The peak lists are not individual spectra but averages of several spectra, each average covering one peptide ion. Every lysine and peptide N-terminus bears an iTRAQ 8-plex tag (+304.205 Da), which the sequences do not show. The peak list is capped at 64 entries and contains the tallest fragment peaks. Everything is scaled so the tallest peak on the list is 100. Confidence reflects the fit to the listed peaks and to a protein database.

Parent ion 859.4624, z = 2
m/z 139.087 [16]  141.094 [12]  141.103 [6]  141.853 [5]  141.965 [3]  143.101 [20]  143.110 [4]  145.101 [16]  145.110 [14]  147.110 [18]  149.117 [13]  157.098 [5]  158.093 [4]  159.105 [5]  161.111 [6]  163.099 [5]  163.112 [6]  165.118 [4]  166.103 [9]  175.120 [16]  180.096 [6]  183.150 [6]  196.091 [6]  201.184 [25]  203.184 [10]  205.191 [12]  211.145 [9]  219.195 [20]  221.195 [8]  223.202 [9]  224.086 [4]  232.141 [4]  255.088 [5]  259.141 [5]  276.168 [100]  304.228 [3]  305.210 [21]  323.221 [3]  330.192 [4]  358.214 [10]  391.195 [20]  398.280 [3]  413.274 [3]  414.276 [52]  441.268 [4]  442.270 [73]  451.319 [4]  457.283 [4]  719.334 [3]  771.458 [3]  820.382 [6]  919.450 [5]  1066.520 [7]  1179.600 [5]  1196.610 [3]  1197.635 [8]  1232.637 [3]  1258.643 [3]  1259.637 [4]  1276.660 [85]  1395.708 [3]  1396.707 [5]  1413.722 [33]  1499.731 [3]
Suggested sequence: HPLFVTNVDDTR
Confidence in the match: 99%
PTMs: only the fixed ones
Calculated mass: 1716.9102 Da
Explained intensity: 55%
Cleavages seen: 9 of 11
Source protein: NADH-quinone oxidoreductase subunit G (nuoG, P33602)
Species: Escherichia coli
Peak labels: 158.093 y1-NH3 | 175.120 y1 | 183.150 int. PL-CO | 211.145 int. PL | 259.141 y2-NH3 | 276.168 y2 | 305.210 tag ion | 358.214 int. PLF | 391.195 y3 | 414.276 a1 | 442.270 b1 | 457.283 int. PLFV | 719.334 y6 | 820.382 y7 | 919.450 y8 | 1066.520 y9 | 1179.600 y10 | 1258.643 y11-H2O | 1259.637 y11-NH3 | 1276.660 y11

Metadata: The origin of the sample is Escherichia coli. Frag. method: HCD.